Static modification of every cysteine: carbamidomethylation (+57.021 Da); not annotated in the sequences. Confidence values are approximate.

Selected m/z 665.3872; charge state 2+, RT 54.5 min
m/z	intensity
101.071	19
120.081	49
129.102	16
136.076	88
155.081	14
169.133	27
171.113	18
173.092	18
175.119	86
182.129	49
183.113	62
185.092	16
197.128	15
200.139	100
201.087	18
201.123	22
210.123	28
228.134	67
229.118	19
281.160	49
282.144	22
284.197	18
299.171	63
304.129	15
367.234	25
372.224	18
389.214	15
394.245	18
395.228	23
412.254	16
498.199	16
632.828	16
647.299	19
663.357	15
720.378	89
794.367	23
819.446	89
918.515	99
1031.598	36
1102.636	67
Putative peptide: QVAIVVGGGNIFR
Certainty: 99%
Other contenders: none
Molecular formula: C60H100N18O16
Explained intensity: 65%
Protein: Uridylate kinase (pyrH, Q31QY1)
Protein positions: 44-56
Residues whose order the peaks leave open: Q1-V2, G8-F12
Labelled peaks: 101.071 = a1, 120.081 = imm(F), 171.113 = internal VA, 175.119 = y1, 200.139 = a2, 210.123 = b2-H2O, 228.134 = b2, 281.160 = b3-H2O, 282.144 = b3-NH3, 284.197 = internal VAI, 299.171 = b3, 394.245 = b4-H2O, 395.228 = b4-NH3, 412.254 = b4, 663.357 = y6, 720.378 = y7, 819.446 = y8, 918.515 = y9, 1031.598 = y10, 1102.636 = y11

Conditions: Sample: Synechococcus elongatus PCC 7942 = FACHB-805. Isolated thylakoid membranes digested in-solution with trypsin (Rapigest, ammonium bicarbonate), C18 StageTip desalting; nanoLC-MS/MS on a Q Exactive in data-dependent top-10 mode; label-free quantification in Progenesis QI. Sample conditions: strain: PCC 7942; material: isolated thylakoid membranes; genotype: wild type; medium: BG11; treatment: growth light (40 µmol photons m-2 s-1); time: 14 days. Digest: trypsin. MS/MS acquired on Q Exactive.